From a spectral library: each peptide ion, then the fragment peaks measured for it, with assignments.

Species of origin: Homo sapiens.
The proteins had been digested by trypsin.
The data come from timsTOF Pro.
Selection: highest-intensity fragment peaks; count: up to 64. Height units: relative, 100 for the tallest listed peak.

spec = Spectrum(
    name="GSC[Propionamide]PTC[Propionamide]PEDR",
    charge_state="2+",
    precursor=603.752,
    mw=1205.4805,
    mz=[242.152, 263.108, 263.999, 273.104, 301.098, 314.137, 319.109, 345.142, 356.147, 363.173, 373.155, 383.136, 396.174, 412.177, 444.699, 456.139, 497.700, 507.752, 516.244, 516.265, 519.208, 523.206, 525.217, 531.725, 532.736, 544.750, 554.765, 555.805, 559.292, 568.219, 569.293, 570.255, 585.771, 588.305, 589.279, 594.292, 594.788, 618.238, 620.260, 653.283, 665.328, 672.249, 690.289, 691.343, 714.280, 724.305, 751.365, 770.347, 772.402, 773.324, 773.398, 791.334, 795.339, 796.354, 801.323, 802.330, 839.409, 871.372, 886.422, 888.388, 888.441, 942.401, 1020.481, 1062.441],
    abundance=[2, 2, 2, 2, 14, 2, 5, 2, 2, 2, 7, 2, 2, 2, 15, 2, 3, 3, 22, 2, 2, 3, 3, 12, 2, 2, 3, 10, 2, 3, 2, 2, 2, 2, 3, 2, 4, 2, 2, 4, 3, 2, 19, 3, 4, 3, 3, 2, 2, 2, 2, 17, 6, 2, 2, 4, 2, 2, 4, 100, 2, 3, 2, 3],
    label=["", "", "", "", "b3-H2O", "", "b3", "", "", "", "internal-C[Propionamide]PT", "", "y6 2+", "", "y7 2+", "", "", "", "y4", "", "", "y8-NH3 2+", "", "y8 2+", "", "", "", "", "", "", "", "", "", "", "", "", "", "", "", "", "", "", "y5", "", "internal-PTC[Propionamide]PED", "", "", "", "", "y6-H2O", "", "y6", "", "", "", "", "", "y7-NH3", "", "y7", "", "", "", "y8"]
)
Estimated confidence: secure

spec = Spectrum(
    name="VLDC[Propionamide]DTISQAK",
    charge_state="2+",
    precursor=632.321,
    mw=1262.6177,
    mz=[279.143, 287.136, 315.125, 329.190, 384.152, 392.116, 392.227, 407.230, 433.241, 459.724, 462.248, 469.228, 470.225, 488.145, 506.158, 506.249, 516.270, 517.286, 518.201, 523.747, 525.270, 535.291, 536.250, 544.321, 558.777, 567.779, 586.280, 595.814, 596.233, 601.227, 611.816, 614.785, 615.310, 619.242, 621.266, 622.803, 623.298, 623.797, 624.328, 647.372, 702.401, 721.351, 744.383, 749.356, 750.370, 759.413, 762.400, 790.376, 808.383, 872.490, 874.427, 875.473, 918.433, 919.414, 936.445, 938.463, 950.473, 963.475, 1049.525, 1051.471, 1053.461, 1063.461, 1150.572, 1165.568],
    abundance=[7, 7, 7, 20, 6, 19, 10, 15, 10, 16, 8, 11, 6, 7, 10, 11, 7, 7, 6, 7, 7, 7, 6, 9, 10, 11, 8, 8, 6, 10, 7, 8, 6, 9, 21, 12, 12, 19, 7, 27, 7, 36, 8, 13, 14, 30, 44, 7, 100, 14, 15, 6, 9, 36, 96, 13, 10, 6, 23, 75, 9, 40, 11, 13],
    label=["", "internal-SQA", "", "", "", "", "", "", "y4", "y8-H2O 2+", "", "", "", "", "internal-DC[Propionamide]DT", "", "", "", "", "", "", "", "", "", "", "", "", "", "", "", "", "", "", "", "", "", "", "", "", "y6", "", "", "y7-H2O", "", "", "", "y7", "", "", "", "", "", "b8", "y8-NH3", "y8", "", "", "", "", "y9", "", "", "", ""]
)
Estimated confidence: secure

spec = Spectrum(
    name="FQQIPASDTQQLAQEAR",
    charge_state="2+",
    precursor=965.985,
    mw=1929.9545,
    mz=[243.155, 246.158, 276.135, 315.129, 360.178, 375.203, 387.174, 398.200, 404.194, 457.248, 489.284, 500.247, 501.245, 503.253, 504.265, 515.274, 517.260, 517.277, 571.319, 574.299, 582.298, 586.292, 609.297, 615.329, 685.372, 687.378, 690.268, 694.752, 698.846, 707.850, 708.356, 717.352, 743.375, 761.395, 764.402, 772.409, 773.403, 792.898, 793.292, 793.372, 815.433, 820.862, 828.429, 829.414, 832.477, 883.435, 899.406, 934.446, 939.440, 940.981, 943.493, 947.445, 957.473, 958.490, 967.910, 967.950, 1044.548, 1169.517, 1245.623, 1246.605, 1414.691, 1414.739, 1415.589, 1527.780],
    abundance=[2, 3, 23, 2, 2, 5, 3, 4, 100, 3, 17, 8, 3, 4, 5, 2, 3, 72, 3, 7, 3, 3, 2, 3, 6, 10, 3, 3, 4, 7, 14, 2, 3, 2, 2, 3, 4, 3, 2, 3, 4, 3, 9, 2, 3, 3, 3, 3, 2, 4, 6, 4, 4, 3, 3, 6, 6, 3, 3, 4, 70, 3, 3, 6],
    label=["", "y2", "b2", "", "", "y3", "", "", "b3", "", "a4", "b4-NH3", "", "y4", "", "", "", "b4", "", "y5", "", "", "", "", "b6", "y6", "", "", "y13-H2O 2+", "y13 2+", "", "", "", "", "y14 2+", "b7", "", "", "", "", "y7", "", "y15 2+", "", "", "y16-H2O 2+", "", "", "", "", "y8", "", "prec-NH3 2+", "", "", "", "y9", "", "", "y11", "y13", "", "", "y14"]
)
Estimated confidence: secure

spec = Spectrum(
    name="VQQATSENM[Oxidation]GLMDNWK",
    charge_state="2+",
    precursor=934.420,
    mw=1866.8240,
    mz=[277.088, 297.158, 299.172, 327.074, 352.118, 356.196, 392.195, 394.174, 428.219, 428.241, 447.237, 476.163, 480.228, 490.220, 511.193, 562.260, 571.286, 608.249, 609.262, 637.236, 648.286, 651.280, 693.303, 694.355, 705.287, 709.317, 713.316, 719.805, 726.335, 740.348, 741.366, 744.344, 753.338, 757.365, 776.812, 788.827, 789.343, 803.837, 807.394, 820.855, 821.348, 821.875, 843.721, 858.405, 860.852, 863.401, 867.872, 869.836, 884.440, 889.355, 907.892, 913.314, 917.375, 920.539, 925.406, 925.906, 928.406, 936.931, 1109.543, 1110.543, 1124.501, 1157.454, 1307.609, 1313.539],
    abundance=[24, 16, 17, 17, 18, 100, 19, 23, 15, 17, 46, 26, 21, 16, 20, 49, 24, 16, 23, 18, 21, 18, 58, 15, 16, 17, 17, 21, 19, 19, 23, 17, 19, 36, 17, 22, 17, 18, 28, 19, 23, 34, 23, 16, 24, 64, 24, 25, 16, 18, 20, 26, 26, 20, 16, 30, 18, 31, 21, 55, 16, 16, 16, 18],
    label=["", "", "", "", "", "b3", "", "", "", "", "y3", "", "", "", "", "y4", "", "", "", "", "", "", "y5", "", "", "", "", "", "b7-H2O", "", "", "b7", "", "", "", "", "", "", "", "y14 2+", "", "", "", "b8", "", "y7", "", "", "", "", "", "", "", "", "prec-H2O 2+", "prec-NH3 2+", "", "", "", "", "y9", "", "", ""]
)
Estimated confidence: secure

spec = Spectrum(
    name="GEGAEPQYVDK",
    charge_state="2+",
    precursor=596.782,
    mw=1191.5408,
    mz=[226.116, 226.123, 237.090, 244.095, 262.141, 266.165, 287.137, 298.104, 312.114, 315.132, 328.121, 337.159, 355.129, 361.210, 362.145, 366.190, 375.198, 389.180, 398.279, 399.151, 426.163, 431.207, 431.827, 434.067, 434.195, 444.167, 458.217, 460.256, 462.229, 462.239, 475.208, 488.252, 490.213, 503.743, 524.276, 545.716, 548.313, 560.315, 573.306, 587.774, 603.281, 632.303, 646.280, 650.365, 652.256, 660.340, 695.295, 714.355, 732.357, 746.344, 749.384, 749.421, 811.325, 834.396, 860.401, 860.428, 878.423, 882.353, 883.389, 916.433, 949.461, 979.407, 980.406, 1006.483],
    abundance=[3, 4, 3, 5, 7, 4, 3, 3, 3, 3, 3, 3, 4, 6, 3, 3, 6, 11, 3, 3, 4, 3, 3, 3, 3, 3, 6, 4, 5, 3, 3, 6, 18, 3, 11, 3, 5, 4, 3, 6, 8, 3, 3, 3, 4, 9, 3, 4, 3, 3, 100, 3, 3, 3, 7, 4, 24, 5, 3, 3, 13, 3, 4, 30],
    label=["", "", "", "b3", "y2", "", "a4", "", "", "b4", "", "", "", "y3", "", "y6-H2O 2+", "y6 2+", "internal-PQY", "", "", "b5-H2O", "y7-NH3 2+", "", "", "", "b5", "", "", "", "", "", "internal-PQYV", "", "y9 2+", "y4", "", "", "", "", "prec-H2O 2+", "internal-PQYVD", "", "", "", "b7-NH3", "", "", "", "y6-NH3", "", "y6", "", "", "", "", "y7-H2O", "y7", "", "", "", "y8", "", "", "y9"]
)
Estimated confidence: secure

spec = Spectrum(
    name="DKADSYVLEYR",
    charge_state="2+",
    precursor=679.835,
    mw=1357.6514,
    mz=[280.136, 315.171, 338.184, 345.191, 347.186, 442.240, 461.169, 467.220, 479.229, 484.202, 531.740, 533.301, 551.321, 556.276, 580.310, 586.230, 591.308, 598.250, 607.313, 608.269, 608.328, 616.759, 622.319, 630.828, 641.270, 643.328, 644.322, 645.333, 661.820, 662.346, 663.298, 664.843, 670.334, 670.834, 671.326, 671.346, 672.306, 672.345, 681.828, 699.328, 721.357, 743.391, 751.396, 752.402, 764.393, 835.425, 842.443, 857.435, 884.410, 884.427, 929.477, 935.462, 936.468, 963.503, 998.468, 999.440, 1026.494, 1028.475, 1044.498, 1115.533, 1121.583, 1128.544, 1162.512, 1233.544],
    abundance=[12, 9, 35, 9, 10, 12, 13, 9, 8, 10, 10, 8, 15, 8, 23, 10, 8, 14, 15, 36, 10, 11, 39, 11, 10, 19, 20, 9, 8, 11, 11, 13, 63, 74, 17, 9, 48, 21, 13, 9, 39, 8, 10, 13, 8, 9, 31, 13, 22, 14, 29, 9, 10, 12, 9, 21, 10, 9, 53, 100, 51, 11, 12, 10],
    label=["", "b3", "y2", "", "", "", "", "y3", "", "", "", "", "", "", "y4", "", "", "", "", "", "", "", "y10 2+", "", "", "", "", "", "", "y5-NH3", "", "", "", "prec-H2O 2+", "prec-NH3 2+", "", "", "", "", "", "", "", "", "", "", "", "y6", "", "", "", "y7", "", "", "", "", "", "y8-H2O", "", "y8", "y9", "", "", "", ""]
)
Estimated confidence: secure